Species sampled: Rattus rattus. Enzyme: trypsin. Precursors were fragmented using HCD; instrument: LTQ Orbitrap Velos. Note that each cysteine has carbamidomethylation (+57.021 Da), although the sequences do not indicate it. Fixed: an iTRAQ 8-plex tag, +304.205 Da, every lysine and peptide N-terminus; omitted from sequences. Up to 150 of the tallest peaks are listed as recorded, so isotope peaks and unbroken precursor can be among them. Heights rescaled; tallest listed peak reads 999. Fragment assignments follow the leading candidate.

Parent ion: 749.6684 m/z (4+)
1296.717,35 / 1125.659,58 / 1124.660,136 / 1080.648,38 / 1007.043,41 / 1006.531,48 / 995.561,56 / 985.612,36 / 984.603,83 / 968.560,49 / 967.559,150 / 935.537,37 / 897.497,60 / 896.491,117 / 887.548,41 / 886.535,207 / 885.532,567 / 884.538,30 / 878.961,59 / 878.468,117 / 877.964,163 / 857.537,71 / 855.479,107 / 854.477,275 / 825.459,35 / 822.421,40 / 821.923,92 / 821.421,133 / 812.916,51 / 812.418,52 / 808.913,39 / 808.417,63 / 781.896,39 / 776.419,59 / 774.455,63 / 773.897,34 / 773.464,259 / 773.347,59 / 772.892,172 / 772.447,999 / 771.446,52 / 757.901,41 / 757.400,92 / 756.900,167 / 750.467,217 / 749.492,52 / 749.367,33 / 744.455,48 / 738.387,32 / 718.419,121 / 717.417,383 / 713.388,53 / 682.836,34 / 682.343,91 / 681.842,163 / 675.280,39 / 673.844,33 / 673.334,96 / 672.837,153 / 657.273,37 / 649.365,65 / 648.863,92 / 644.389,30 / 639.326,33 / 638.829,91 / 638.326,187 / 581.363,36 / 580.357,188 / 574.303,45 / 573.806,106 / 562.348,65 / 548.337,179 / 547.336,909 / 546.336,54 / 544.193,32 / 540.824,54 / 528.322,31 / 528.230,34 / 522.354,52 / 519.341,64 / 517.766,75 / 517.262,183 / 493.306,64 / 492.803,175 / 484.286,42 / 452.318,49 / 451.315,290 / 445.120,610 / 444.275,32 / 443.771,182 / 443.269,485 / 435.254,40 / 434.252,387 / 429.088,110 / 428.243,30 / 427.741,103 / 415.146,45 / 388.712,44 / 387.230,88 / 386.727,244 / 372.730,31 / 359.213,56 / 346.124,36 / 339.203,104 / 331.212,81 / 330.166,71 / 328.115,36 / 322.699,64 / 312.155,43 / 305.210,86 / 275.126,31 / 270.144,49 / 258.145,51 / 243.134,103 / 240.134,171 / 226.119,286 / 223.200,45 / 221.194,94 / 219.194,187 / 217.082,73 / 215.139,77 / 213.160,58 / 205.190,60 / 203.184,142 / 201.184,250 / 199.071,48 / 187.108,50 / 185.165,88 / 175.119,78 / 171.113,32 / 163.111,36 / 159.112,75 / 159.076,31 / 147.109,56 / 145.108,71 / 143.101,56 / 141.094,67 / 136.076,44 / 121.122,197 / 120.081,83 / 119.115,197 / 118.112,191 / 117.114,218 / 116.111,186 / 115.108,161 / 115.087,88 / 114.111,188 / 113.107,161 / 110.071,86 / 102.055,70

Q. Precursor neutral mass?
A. Result 2994.644 Da; calc: (m/z − 1.00728) × 4.

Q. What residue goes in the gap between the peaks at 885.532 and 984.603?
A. The distance between the peaks is 99.071, which fits the residue mass of valine (V), 99.068.

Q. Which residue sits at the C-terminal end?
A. Lysine, symbol K.

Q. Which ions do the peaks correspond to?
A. 451.315 [y1 +K], 580.357 [y2 +E], 717.417 [y3 +H], 359.213 [y3++], 854.477 [y4 +H], 427.741 [y4++], 967.559 [y5 +L], 484.286 [y5++], 1080.648 [y6 +I], 540.824 [y6++], 1296.717 [y8 +SE], 648.863 [y8++], 713.388 [y9++ +E], 756.900 [y10++ +S], 821.421 [y11++ +E], 877.964 [y12++ +I], 1006.531 [y15++ +ASV], 434.252 [b1 +E], 547.336 [b2 +L], 644.389 [b3 +P], 772.447 [b4 +Q], 885.532 [b5 +L], 984.603 [b6 +V], 562.348 [y2-H2O], 812.418 [y11-H2O++], 1124.660 [b8-H2O], 519.341 [a2], 744.455 [a4], 857.537 [a5], 159.076 [AS internal], 159.112 [SV-CO internal], 171.113 [VA internal], 185.165 [LV-CO internal], 187.108 [SV internal], 199.071 [ES-H2O internal], 213.160 [LV internal], 215.139 [IE-CO internal], 217.082 [ES internal], 226.119 [PQ internal], 240.134 [VAS-H2O internal], 243.134 [IE internal], 258.145 [VAS internal], 275.126 [HH internal], 312.155 [IES-H2O internal], 328.115 [ESE-H2O internal], 330.166 [IES internal], 339.203 [LPQ internal], 346.124 [ESE internal], 102.055 [imm. E], 110.071 [imm. H], 305.210 [tag ion], 113.107 [reporter ion], 114.111 [reporter ion], 115.108 [reporter ion], 116.111 [reporter ion], 117.114 [reporter ion], 118.112 [reporter ion], 119.115 [reporter ion], 121.122 [reporter ion], 428.243 [y4++ 13C], 435.254 [b1 13C], 452.318 [y1 13C], 548.337 [b2 13C], 581.363 [y2 13C], 649.365 [y8++ 13C], 718.419 [y3 13C], 757.400 [y10++ 13C], 757.901 [y10++ 13C2], 773.464 [b4 13C], 774.455 [b4 13C2], 812.916 [y11-H2O++ 13C], 821.923 [y11++ 13C], 822.421 [y11++ 13C2], 855.479 [y4 13C], 878.468 [y12++ 13C], 878.961 [y12++ 13C2], 886.535 [b5 13C], 887.548 [b5 13C2], 968.560 [y5 13C], 985.612 [b6 13C], 1007.043 [y15++ 13C], 1125.659 [b8-H2O 13C]

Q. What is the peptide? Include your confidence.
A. {"ELPQLVASVIESESEILHHEK": 0.99}

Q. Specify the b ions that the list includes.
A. b1, b2, b3, b4, b5 and b6.

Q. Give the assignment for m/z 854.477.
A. The peak at m/z 854.477 comes from y4, that is, the last 4 residues (HHEK), charge 1+.

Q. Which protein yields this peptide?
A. E3 ubiquitin-protein ligase UBR4 (Ubr4, Q2TL32, Rattus norvegicus), residues 48 to 68 (shared; other genes: 1).

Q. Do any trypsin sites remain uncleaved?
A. No.